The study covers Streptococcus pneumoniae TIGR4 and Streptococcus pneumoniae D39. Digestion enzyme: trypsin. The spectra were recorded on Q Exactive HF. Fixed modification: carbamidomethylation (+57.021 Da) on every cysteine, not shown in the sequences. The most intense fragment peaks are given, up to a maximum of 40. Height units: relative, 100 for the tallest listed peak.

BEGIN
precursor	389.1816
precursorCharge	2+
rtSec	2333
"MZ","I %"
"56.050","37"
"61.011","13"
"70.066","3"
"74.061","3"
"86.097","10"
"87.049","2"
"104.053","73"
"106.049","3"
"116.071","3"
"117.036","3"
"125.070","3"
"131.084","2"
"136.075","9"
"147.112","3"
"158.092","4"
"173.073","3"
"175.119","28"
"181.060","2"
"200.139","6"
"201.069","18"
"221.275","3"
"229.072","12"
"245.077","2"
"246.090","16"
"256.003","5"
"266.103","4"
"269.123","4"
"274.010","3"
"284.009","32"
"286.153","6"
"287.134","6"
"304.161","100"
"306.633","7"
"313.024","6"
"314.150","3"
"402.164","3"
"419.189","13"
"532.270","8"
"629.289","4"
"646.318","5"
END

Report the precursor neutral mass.
In daltons, 776.349, from (m/z − 1.00728) × 2.

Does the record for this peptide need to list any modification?
None.

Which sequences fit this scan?
MNVDGNK
Estimated confidence: 85%
Alternative assignments: none

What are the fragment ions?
[(104.05, "M immonium"), (147.11, "y1"), (246.09, "b2"), (532.27, "y5"), (629.29, "y6-NH3"), (646.32, "y6")]

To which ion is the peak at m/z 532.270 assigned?
The signal at m/z 532.270 corresponds to y5, namely the last 5 residues (VDGNK), charge 1+.

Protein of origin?
Uncharacterized protein (AZK02_07675, A0A0B7LRU9, Streptococcus pneumoniae), residues 1 to 7; the same sequence is also encoded elsewhere (other genes: 1).

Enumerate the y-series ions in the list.
y1, y5 and y6.